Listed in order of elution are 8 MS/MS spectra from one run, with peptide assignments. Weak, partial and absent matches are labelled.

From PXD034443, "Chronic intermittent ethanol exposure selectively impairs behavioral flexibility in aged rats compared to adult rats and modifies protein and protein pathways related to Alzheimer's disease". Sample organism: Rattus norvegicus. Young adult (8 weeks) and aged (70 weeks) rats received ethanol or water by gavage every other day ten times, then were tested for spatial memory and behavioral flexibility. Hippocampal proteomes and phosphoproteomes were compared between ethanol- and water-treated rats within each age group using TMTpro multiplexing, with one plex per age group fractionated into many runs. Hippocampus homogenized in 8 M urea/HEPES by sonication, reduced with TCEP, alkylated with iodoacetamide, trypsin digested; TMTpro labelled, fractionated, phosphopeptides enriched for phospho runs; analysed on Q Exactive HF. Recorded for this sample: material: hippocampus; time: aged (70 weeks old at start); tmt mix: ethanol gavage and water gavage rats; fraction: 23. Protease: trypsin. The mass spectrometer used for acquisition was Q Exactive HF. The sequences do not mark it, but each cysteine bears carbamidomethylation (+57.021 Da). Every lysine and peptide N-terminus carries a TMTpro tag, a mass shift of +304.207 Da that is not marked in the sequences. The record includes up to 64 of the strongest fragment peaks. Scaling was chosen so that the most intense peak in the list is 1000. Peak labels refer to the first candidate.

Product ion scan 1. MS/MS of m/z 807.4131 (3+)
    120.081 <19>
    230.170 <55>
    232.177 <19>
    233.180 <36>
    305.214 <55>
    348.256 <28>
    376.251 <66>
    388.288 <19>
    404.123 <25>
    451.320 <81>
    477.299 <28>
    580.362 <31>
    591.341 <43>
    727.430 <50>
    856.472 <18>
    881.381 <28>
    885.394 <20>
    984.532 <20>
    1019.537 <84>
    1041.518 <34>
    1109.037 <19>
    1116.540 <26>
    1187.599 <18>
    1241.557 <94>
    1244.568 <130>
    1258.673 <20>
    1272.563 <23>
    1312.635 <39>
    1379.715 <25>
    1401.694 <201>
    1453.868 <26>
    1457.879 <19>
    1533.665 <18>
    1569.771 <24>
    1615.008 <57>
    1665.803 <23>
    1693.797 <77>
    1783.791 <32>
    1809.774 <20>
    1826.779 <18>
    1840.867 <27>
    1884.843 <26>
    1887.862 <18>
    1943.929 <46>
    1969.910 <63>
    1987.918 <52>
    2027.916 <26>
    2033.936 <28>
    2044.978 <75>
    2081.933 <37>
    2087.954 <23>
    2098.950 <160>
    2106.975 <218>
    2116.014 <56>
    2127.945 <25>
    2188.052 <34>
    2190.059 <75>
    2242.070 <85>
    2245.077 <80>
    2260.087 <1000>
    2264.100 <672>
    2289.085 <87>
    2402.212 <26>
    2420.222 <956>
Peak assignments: 451.320 -> y1 +K | 580.362 -> y2 +E | 727.430 -> y3 +F | 856.472 -> y4 +E | 1019.537 -> y5 +Y | 1312.635 -> y8 +GVD(+21.98) | 1569.771 -> y11 +GSL | 1943.929 -> y15 | 2044.978 -> y16 +T | 376.251 -> b1 +A | 477.299 -> b2 +T | 591.341 -> b4 +GG | 1401.694 -> b12 | 1693.797 -> b14 +YE | 1840.867 -> b15 +F | 1969.910 -> b16 +E | 348.256 -> a1 | 1665.803 -> a14 | 2420.222 -> p | 120.081 -> F immonium | 305.214 -> cleaved tag
Hits:
1) ATGGPYGSLGVDYEFEK plus a sodium ion in place of a proton (+21.982 Da), site not determined (probable, 90%)
Taxon: Rattus norvegicus | Precursor neutral mass: 2419.217 Da

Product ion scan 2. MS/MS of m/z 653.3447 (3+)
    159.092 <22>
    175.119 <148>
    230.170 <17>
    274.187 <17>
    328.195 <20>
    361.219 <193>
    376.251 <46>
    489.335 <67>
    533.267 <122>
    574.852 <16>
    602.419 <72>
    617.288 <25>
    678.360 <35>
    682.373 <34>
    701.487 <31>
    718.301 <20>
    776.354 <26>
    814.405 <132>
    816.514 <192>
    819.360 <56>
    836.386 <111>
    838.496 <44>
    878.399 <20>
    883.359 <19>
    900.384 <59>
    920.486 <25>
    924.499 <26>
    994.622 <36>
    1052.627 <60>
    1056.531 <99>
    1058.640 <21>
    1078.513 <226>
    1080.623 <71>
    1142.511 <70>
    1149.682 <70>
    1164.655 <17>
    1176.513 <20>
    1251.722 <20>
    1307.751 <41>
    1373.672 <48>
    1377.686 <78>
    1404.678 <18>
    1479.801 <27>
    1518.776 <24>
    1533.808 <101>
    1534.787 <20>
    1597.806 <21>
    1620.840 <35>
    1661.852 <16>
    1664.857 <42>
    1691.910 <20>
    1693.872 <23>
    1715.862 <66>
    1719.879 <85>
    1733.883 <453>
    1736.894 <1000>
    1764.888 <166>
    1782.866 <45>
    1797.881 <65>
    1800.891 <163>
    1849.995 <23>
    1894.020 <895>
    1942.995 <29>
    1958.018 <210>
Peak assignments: 175.119 -> y1 +R | 274.187 -> y2 +V | 361.219 -> y3 +S | 878.399 -> y8 | 1142.511 -> y10 +LE(+21.98) | 376.251 -> b1 +A | 489.335 -> b2 +I | 602.419 -> b3 +L | 701.487 -> b4 +V | 816.514 -> b5 +D | 1080.623 -> b7 +LE(+21.98) | 1597.806 -> b12 | 1052.627 -> a7 | 1958.018 -> p
Hits:
1) AILVDLEP(+15.99)GTMDSVR with a sodium ion in place of a proton (+21.982 Da) (unlocalised) (uncertain, 45%)
2) AILVDLEPGTM(+15.99)DSVR + a sodium ion in place of a proton (+21.982 Da) (site open) (uncertain, 45%)
The site of the modification is ambiguous.
Precursor neutral mass: 1957.012 Da

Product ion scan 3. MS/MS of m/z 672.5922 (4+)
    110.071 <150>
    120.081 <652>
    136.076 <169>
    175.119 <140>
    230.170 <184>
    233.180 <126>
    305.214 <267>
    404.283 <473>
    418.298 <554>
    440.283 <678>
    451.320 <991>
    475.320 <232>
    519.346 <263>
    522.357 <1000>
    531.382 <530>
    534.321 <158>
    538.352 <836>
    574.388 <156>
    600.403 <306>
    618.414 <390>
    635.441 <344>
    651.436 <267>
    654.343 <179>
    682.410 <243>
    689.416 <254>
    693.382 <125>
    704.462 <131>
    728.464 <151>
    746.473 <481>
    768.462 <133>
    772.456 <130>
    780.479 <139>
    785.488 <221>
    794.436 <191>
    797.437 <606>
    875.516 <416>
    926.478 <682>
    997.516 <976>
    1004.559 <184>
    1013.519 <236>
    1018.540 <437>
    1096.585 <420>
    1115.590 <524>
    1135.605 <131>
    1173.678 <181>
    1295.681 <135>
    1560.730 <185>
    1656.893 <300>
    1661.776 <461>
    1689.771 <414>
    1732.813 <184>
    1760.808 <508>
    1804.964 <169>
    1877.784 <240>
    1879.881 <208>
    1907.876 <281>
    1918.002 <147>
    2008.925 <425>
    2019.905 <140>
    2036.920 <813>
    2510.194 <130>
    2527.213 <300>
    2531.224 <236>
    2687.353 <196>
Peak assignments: 451.320 -> y1 +K | 538.352 -> y2 +S | 651.436 -> y3 +I | 780.479 -> y4 +E | 475.320 -> b2 +GI | 574.388 -> b3 +V | 689.416 -> b4 +D | 1689.771 -> b12 | 1760.808 -> b13 +A | 1907.876 -> b14 +F | 2036.920 -> b15 +E | 2019.905 -> b15-NH3 | 1661.776 -> a12 | 1732.813 -> a13 | 1879.881 -> a14 | 2008.925 -> a15 | 2687.353 -> p | 120.081 -> F immonium | 136.076 -> Y immonium | 305.214 -> cleaved tag
Hits:
1) GIVDQSQQAYQEAFEISK, carrying a calcium ion in place of two protons (+37.947 Da) at an undetermined site (probable, 90%)
Taxon: Rattus norvegicus | Precursor neutral mass: 2686.340 Da

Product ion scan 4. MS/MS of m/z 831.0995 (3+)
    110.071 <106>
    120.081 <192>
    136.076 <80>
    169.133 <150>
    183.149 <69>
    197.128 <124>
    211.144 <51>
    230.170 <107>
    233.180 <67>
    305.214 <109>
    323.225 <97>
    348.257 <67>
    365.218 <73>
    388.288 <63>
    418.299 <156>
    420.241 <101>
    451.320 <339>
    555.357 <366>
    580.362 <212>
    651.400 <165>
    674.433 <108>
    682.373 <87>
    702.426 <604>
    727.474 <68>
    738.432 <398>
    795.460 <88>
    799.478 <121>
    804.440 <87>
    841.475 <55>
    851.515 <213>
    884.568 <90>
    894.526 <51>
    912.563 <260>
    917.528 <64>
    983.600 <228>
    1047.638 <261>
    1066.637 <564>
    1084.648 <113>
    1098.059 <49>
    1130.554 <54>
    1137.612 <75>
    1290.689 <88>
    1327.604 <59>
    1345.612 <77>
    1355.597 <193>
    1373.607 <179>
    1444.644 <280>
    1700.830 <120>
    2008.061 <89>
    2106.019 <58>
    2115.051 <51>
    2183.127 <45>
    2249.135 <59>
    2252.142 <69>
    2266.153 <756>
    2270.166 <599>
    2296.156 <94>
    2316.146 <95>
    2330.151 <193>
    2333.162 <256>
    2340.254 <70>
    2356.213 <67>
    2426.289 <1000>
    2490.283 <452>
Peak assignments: 451.320 -> y1 +K | 727.474 -> y3 +LY | 420.241 -> b1 +D | 682.373 -> b3 +VY | 795.460 -> b4 +I | 894.526 -> b5 +V | 1137.612 -> b7 +QD | 1290.689 -> y8-CH4SO | 2008.061 -> y14-CH4SO | 1700.830 -> b12-CH4SO | 136.076 -> Y immonium | 305.214 -> cleaved tag
Hits:
1) DVYIVQDLM(+15.99)ETDLYK with a sodium ion in place of a proton (+21.982 Da) (unlocalised) (uncertain, 40%)
2) none of these (uncertain, 60%)
Precursor neutral mass: 2490.277 Da

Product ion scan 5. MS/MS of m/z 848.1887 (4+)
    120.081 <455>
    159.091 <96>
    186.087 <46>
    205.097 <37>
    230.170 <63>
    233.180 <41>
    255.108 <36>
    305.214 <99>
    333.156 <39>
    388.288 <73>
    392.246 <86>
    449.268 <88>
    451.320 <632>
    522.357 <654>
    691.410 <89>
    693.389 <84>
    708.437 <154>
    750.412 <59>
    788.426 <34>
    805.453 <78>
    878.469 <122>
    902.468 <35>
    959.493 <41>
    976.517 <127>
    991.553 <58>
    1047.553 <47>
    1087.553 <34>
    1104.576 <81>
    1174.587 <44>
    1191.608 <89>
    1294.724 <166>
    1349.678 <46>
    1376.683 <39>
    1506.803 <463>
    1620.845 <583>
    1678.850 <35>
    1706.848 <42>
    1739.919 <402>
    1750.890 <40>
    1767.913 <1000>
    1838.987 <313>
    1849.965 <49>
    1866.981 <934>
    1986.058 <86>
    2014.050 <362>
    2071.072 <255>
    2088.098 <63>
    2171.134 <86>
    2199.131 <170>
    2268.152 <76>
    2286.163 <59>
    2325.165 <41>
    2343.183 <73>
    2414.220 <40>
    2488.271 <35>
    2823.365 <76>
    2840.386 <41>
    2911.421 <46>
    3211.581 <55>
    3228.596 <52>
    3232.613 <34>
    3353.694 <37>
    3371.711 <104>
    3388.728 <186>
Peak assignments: 451.320 -> y1 +K | 522.357 -> y2 +A | 708.437 -> y3 +W | 805.453 -> y4 +N(-17.03) | 976.517 -> y6 +GN | 1047.553 -> y7 +A | 1104.576 -> y8 +G | 1191.608 -> y9 +S | 1376.683 -> y11 +GQ | 392.246 -> b1 +S | 449.268 -> b2 +G | 693.389 -> b4 +PF | 750.412 -> b5 +G | 878.469 -> b6 +Q | 991.553 -> b7 +I | 1294.724 -> b9 +FR | 1506.803 -> b11 +PD | 1620.845 -> b12 +N | 1767.913 -> b13 +F | 1866.981 -> b14 +V | 2014.050 -> b15 +F | 2071.072 -> b16 +G | 2199.131 -> b17 +Q | 2286.163 -> b18 +S | 2343.183 -> b19 +G | 2414.220 -> b20 +A | 691.410 -> y3-NH3 | 788.426 -> y4-NH3 | 902.468 -> y5-NH3 | 959.493 -> y6-NH3 | 1087.553 -> y8-NH3 | 1174.587 -> y9-NH3 | 1750.890 -> b13-NH3 | 1849.965 -> b14-NH3 | 2268.152 -> b18-H2O | 2325.165 -> b19-H2O | 1739.919 -> a13 | 1838.987 -> a14 | 1986.058 -> a15 | 2171.134 -> a17 | 186.087 -> int(GQ) | 205.097 -> int(FG) | 333.156 -> int(FGQ) | 120.081 -> F immonium | 159.091 -> W immonium | 305.214 -> cleaved tag
Hits:
1) SGPFGQIFRPDNFVFGQSGAGNN(-17.03)WAK (favoured, 70%)
2) none of these (outside chance, 30%)
Precursor neutral mass: 3388.726 Da

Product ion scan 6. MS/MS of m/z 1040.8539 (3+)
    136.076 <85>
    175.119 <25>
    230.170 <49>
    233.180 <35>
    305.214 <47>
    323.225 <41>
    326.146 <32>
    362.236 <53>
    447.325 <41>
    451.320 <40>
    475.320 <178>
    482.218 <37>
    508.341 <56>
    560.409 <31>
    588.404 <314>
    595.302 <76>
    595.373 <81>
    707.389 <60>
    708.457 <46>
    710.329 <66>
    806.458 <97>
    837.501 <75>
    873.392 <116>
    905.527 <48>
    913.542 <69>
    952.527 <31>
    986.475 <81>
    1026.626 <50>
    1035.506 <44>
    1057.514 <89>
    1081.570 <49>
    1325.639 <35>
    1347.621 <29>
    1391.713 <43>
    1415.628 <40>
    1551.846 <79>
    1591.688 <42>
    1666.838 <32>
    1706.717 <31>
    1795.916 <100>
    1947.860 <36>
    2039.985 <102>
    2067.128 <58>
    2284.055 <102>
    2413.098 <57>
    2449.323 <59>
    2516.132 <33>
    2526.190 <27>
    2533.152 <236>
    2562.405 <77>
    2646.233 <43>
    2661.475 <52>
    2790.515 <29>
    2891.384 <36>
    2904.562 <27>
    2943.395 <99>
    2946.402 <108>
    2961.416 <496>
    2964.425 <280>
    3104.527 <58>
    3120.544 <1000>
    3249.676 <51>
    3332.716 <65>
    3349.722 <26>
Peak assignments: 451.320 -> y1 +K | 508.341 -> y2 +G | 595.373 -> y3 +S | 708.457 -> y4 +L | 837.501 -> y5 +E | 952.527 -> y6 +D | 1081.570 -> y7 +E | 1325.639 -> y9 +ED | 1706.717 -> y12 +D(+21.98)ED | 1947.860 -> y14 +LQ | 2533.152 -> y19 | 2646.233 -> y20 +I | 362.236 -> b1 +G | 475.320 -> b2 +I | 588.404 -> b3 +I | 913.542 -> b6 +PNN | 1026.626 -> b7 +L | 1551.846 -> b11 | 1795.916 -> b13 +ED | 2039.985 -> b15 +ED | 2284.055 -> b17 +ED | 2413.098 -> b18 +E | 2526.190 -> b19 +L | 2516.132 -> y19-NH3 | 447.325 -> a2 | 560.409 -> a3 | 3120.544 -> p | 326.146 -> int(PNN) | 305.214 -> cleaved tag
Hits:
1) GIIPNNLFLQDEDEDEDELSGK with a sodium ion in place of a proton (+21.982 Da) (unlocalised) (probable, 90%)
Taxon: Rattus norvegicus | Precursor neutral mass: 3119.540 Da

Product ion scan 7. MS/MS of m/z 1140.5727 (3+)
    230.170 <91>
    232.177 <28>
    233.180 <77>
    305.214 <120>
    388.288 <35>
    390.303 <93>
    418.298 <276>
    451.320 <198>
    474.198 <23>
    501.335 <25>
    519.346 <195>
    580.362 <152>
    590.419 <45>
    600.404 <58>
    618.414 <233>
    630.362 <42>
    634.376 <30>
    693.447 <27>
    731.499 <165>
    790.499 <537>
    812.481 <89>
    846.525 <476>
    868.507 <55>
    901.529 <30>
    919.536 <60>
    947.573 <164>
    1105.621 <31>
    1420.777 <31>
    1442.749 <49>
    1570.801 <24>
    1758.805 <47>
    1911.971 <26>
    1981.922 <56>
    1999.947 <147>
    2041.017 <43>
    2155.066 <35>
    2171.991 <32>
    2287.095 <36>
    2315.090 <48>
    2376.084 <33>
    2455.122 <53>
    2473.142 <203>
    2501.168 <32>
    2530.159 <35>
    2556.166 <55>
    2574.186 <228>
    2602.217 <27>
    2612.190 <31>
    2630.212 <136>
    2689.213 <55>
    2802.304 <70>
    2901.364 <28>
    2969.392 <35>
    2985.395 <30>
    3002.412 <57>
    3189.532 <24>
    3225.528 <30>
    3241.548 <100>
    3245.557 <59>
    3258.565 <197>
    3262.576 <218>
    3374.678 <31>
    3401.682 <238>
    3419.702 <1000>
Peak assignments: 451.320 -> y1 +K | 580.362 -> y2 +E | 693.447 -> y3 +I | 790.499 -> y4 +P | 919.536 -> y5 +E | 1105.621 -> y6 +W | 1758.805 -> y11 | 1999.947 -> y13 +QI | 2171.991 -> y15 +GD | 2376.084 -> y17 +GF | 2473.142 -> y18 +P | 2574.186 -> y19 +T | 2689.213 -> y20 +D | 2802.304 -> y21 +I | 2901.364 -> y22 +V | 3002.412 -> y23 +T | 418.298 -> b1 +L | 519.346 -> b2 +T | 618.414 -> b3 +V | 731.499 -> b4 +I | 846.525 -> b5 +D | 947.573 -> b6 +T | 2041.017 -> b16 | 2155.066 -> b17 +N | 2315.090 -> b18 +C | 2501.168 -> b19 +W | 2630.212 -> b20 +E | 2969.392 -> b23 +PIE | 901.529 -> y5-H2O | 1981.922 -> y13-H2O | 2455.122 -> y18-H2O | 2556.166 -> y19-H2O | 2985.395 -> y23-NH3 | 501.335 -> b2-H2O | 600.404 -> b3-H2O | 2612.190 -> b20-H2O | 390.303 -> a1 | 590.419 -> a3 | 2287.095 -> a18 | 2602.217 -> a20 | 3419.702 -> p | 474.198 -> int(PGFGD) | 305.214 -> cleaved tag
Hits:
1) LTVIDTPGFGDQINNENCWEPIEK plus a sodium ion in place of a proton (+21.982 Da), site not determined (probable, 90%)
Precursor neutral mass: 3418.696 Da

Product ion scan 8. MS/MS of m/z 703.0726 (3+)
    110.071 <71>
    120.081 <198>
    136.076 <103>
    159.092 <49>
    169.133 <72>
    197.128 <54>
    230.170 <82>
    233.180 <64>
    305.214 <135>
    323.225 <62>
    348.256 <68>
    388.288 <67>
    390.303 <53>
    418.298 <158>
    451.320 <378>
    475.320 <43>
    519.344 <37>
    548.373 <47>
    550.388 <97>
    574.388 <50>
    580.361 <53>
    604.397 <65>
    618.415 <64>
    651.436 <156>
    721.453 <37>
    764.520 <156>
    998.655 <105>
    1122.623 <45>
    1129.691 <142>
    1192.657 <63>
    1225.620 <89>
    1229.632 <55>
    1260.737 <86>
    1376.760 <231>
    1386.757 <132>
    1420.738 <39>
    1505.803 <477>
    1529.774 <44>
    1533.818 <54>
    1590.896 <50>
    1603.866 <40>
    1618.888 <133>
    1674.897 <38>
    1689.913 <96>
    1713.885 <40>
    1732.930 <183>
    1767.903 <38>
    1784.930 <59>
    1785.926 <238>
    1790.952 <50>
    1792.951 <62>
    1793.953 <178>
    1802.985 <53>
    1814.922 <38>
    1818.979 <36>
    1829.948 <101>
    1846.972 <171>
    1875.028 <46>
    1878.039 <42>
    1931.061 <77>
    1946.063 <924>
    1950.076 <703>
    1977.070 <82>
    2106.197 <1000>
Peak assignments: 451.320 -> y1 +K | 721.453 -> y4 +QAA | 1420.738 -> y11 | 1533.818 -> y12 +L | 1689.913 -> y14 +GV | 418.298 -> b1 +L | 475.320 -> b2 +G | 574.388 -> b3 +V | 1386.757 -> b11 | 390.303 -> a1 | 120.081 -> F immonium | 305.214 -> cleaved tag
Hits:
1) LGVLGFLSTGDQAAK, carrying a sodium ion in place of a proton (+21.982 Da) at an undetermined site (uncertain, 40%)
2) none of these (uncertain, 60%)
Precursor neutral mass: 2106.196 Da